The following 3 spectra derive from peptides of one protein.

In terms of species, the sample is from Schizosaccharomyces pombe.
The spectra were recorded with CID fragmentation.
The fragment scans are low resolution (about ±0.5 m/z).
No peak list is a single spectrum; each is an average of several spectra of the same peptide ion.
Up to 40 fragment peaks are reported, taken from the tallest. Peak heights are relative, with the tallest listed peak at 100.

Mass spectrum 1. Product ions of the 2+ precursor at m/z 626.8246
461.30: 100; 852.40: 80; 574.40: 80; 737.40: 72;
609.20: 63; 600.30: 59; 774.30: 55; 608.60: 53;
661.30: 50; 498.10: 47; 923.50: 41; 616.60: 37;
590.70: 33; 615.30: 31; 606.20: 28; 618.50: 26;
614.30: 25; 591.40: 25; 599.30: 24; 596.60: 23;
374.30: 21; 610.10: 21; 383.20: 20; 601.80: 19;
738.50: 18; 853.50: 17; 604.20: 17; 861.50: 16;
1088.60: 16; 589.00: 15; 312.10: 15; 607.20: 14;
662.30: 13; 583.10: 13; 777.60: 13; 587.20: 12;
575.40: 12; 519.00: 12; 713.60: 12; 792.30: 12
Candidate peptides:
1. ESLADYLSNLK | 99%
Fragment annotation: y3 374.30, y4 461.30, y5 574.40, y6 737.40, y7 852.40, y8 923.50, y9^2 519.00, b7 792.30, b3-H2O 312.10, b4-H2O 383.20, b6-H2O 661.30, b8-H2O 861.50, b10-H2O 1088.60, y5 M+1 575.40, b6-H2O M+1 662.30, y6 M+1 738.50, y7 M+1 853.50

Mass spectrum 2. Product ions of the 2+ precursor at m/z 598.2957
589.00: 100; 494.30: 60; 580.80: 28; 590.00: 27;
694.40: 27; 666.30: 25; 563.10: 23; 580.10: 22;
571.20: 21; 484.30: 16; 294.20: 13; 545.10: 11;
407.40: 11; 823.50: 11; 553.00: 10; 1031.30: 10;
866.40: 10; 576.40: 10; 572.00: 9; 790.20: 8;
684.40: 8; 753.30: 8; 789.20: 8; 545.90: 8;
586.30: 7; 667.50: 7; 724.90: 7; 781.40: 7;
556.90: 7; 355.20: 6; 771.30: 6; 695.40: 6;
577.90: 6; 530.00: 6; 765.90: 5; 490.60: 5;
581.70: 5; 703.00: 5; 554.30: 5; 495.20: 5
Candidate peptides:
1. ENEESISLFK | 99%
Fragment annotation: y2 294.20, y3 407.40, y4 494.30, y6 694.40, y7 823.50, b7 789.20, b3-H2O 355.20, b4-H2O 484.30, b5-H2O 571.20, b6-H2O 684.40, b7-H2O 771.30, p-H2O^2 589.00, y4 M+1 495.20, y6 M+1 695.40

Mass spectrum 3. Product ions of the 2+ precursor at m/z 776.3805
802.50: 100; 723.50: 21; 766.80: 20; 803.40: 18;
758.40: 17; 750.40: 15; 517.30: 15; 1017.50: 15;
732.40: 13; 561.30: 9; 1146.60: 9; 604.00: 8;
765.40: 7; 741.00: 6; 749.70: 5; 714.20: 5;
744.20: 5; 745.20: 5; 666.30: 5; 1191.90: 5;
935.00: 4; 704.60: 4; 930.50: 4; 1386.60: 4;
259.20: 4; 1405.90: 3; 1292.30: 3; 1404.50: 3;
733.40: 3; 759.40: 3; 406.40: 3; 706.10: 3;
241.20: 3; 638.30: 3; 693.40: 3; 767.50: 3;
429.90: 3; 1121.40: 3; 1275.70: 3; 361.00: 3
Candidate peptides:
1. EFEESQPGSSLTLK | 99%
Fragment annotation: y5 561.30, y8 802.50, y9 930.50, y10 1017.50, y11 1146.60, y12^2 638.30, b3 406.40, b6 750.40, b2-H2O 259.20, b4-H2O 517.30, b6-H2O 732.40, p-H2O^2 767.50, y8 M+1 803.40

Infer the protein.
Gamma tubulin complex adapter mto1 (mto1, O94488).

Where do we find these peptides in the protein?
EFEESQPGSSLTLK (239-252), ENEESISLFK (589-598), ESLADYLSNLK (718-728).

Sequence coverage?
covered=35; length=1115 residues; coverage=3%